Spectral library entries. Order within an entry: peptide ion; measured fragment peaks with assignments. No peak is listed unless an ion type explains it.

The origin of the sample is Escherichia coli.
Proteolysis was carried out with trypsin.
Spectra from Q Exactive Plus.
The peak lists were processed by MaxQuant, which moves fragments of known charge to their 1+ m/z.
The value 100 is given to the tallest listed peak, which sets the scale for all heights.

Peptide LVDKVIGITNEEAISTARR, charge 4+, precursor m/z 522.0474
175.119 8 y1
185.165 24 a2
213.159 9 b2
216.097 5 TN internal
244.129 8 DK internal
343.199 10 VDK internal
352.214 4 y6²⁺
416.551 3 y11³⁺
456.283 6 b4
555.348 6 b5
586.661 3 y16³⁺
615.809 10 y11-NH3²⁺
725.457 18 b7
774.459 18 y7
806.940 3 y15-NH3²⁺
838.535 5 b8
903.496 29 y8
1032.544 34 y9
1129.563 12 y10-NH3
1146.587 75 y10
1247.637 100 y11
1360.706 7 y12
1417.737 62 y13
1513.800 9 y14-NH3
1530.820 60 y14
1629.887 25 y15
1972.084 4 y18
ID confidence: 99%

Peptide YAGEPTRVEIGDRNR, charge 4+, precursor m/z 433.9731
101.071 1 AG-CO internal
102.055 2 Imm-E
129.066 2 AG internal
136.076 41 Imm-Y
159.077 1 GE-CO internal
175.119 2 y1
187.072 2 GE internal
207.113 12 a2
223.135 3 y3²⁺
235.108 3 b2
386.179 3 DRN internal
481.257 1 y12³⁺
599.818 1 y10-NH3²⁺
730.394 8 y6
1295.686 15 y11-NH3
1312.708 27 y11
1481.748 1 y13-NH3
1498.774 85 y13
1569.812 100 y14
ID confidence: 99%

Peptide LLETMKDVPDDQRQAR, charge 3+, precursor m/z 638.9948
199.180 4 a2
542.778 7 y9²⁺
563.607 6 y14³⁺
600.291 5 y10²⁺
658.371 16 y5
664.341 3 y11²⁺
729.857 3 y12²⁺
1559.754 6 y13
1688.797 18 y14
1801.887 8 y15
1914.975 100 p
ID confidence: 99%